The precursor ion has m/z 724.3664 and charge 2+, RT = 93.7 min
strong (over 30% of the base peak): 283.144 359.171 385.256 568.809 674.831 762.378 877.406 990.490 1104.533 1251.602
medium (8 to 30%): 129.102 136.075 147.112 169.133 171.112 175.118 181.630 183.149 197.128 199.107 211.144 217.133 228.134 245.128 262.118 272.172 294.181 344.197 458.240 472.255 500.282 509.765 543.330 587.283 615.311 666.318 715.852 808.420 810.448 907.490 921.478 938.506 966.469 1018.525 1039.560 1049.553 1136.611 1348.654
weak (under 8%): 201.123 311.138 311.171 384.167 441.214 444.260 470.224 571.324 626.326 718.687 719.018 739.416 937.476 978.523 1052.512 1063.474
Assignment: VPFNIDFDDLPR
Certainty: 0.99
Modifications: none
Molecular formula: C67H98N16O20
Theoretical neutral mass: 1446.7143 Da
Intensity explained: 64%
Bonds covered: 11 of 11
Protein's organism: Cricetulus griseus
Stretches of unproven order: none
Annotated peaks: y11++ 674.831, y7 877.406, y9 1104.533, y10 1251.602, y3 385.256, y8 990.490, y6 762.378, internal PFN 359.171, b2 197.128, internal PF-CO 217.133, a2 169.133, y2 272.172, internal PF 245.128, y4 500.282, y1 175.118, internal NI 228.134, b4 458.240, y5 615.311, internal PFNI 472.255, internal FN 262.118, a5 543.330, prec-NH3++ 715.852, internal LP-CO 183.149, y11-NH3++ 666.318, internal PFNID 587.283, y11 1348.654, b3 344.197, internal LP 211.144, b5 571.324, b4-NH3 441.214, b9 1063.474

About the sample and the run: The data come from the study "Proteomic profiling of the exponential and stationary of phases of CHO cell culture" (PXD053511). The specimen is from Cricetulus griseus. A non-antibody-producing CHO-K1GS cell line was grown in shake flasks to compare the proteome of exponential and stationary growth phases. Cells were harvested at 96 h (exponential, n = 4 flasks) and at 168 h (stationary, n = 4 flasks) after seeding. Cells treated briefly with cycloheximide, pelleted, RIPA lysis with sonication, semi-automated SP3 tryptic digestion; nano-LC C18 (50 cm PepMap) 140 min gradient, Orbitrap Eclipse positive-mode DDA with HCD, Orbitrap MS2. The protease used was trypsin. Acquisition: HCD on Orbitrap Eclipse.